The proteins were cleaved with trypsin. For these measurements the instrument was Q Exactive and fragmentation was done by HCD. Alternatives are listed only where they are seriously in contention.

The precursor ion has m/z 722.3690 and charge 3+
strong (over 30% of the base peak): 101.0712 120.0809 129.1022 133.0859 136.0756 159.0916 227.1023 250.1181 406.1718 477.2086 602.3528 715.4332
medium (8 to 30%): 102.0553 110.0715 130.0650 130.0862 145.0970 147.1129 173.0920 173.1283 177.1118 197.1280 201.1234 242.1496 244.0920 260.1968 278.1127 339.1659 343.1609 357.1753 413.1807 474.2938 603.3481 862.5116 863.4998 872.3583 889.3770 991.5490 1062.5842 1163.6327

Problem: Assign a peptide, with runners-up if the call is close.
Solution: NYQAPEWLTAEFLQDVLK (prob. 99%)

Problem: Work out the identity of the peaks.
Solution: [(101.07, "immonium Q"), (102.06, "immonium E"), (120.08, "immonium F"), (129.10, "y1-H2O"), (130.09, "y1-NH3"), (136.08, "immonium Y"), (145.10, "int(TA-CO)"), (147.11, "y1"), (159.09, "immonium W"), (173.09, "int(TA)"), (227.10, "int(PE)"), (242.15, "int(LQ)"), (244.09, "int(QD)"), (250.12, "a2"), (260.20, "y2"), (278.11, "b2"), (343.16, "int(QDV)"), (357.18, "int(LQD)"), (406.17, "b3"), (413.18, "int(PEW)"), (474.29, "y4"), (477.21, "b4"), (602.35, "y5"), (715.43, "y6"), (862.51, "y7"), (872.36, "b7-NH3"), (889.38, "b7"), (991.55, "y8"), (1062.58, "y9"), (1163.63, "y10")]

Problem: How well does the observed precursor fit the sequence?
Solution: The m/z calculates to 722.3686, so the error is +0.5 ppm.

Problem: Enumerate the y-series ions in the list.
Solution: y1, y2, y4, y5, y6, y7, y8, y9 and y10.

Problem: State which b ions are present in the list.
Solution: b2, b3, b4 and b7.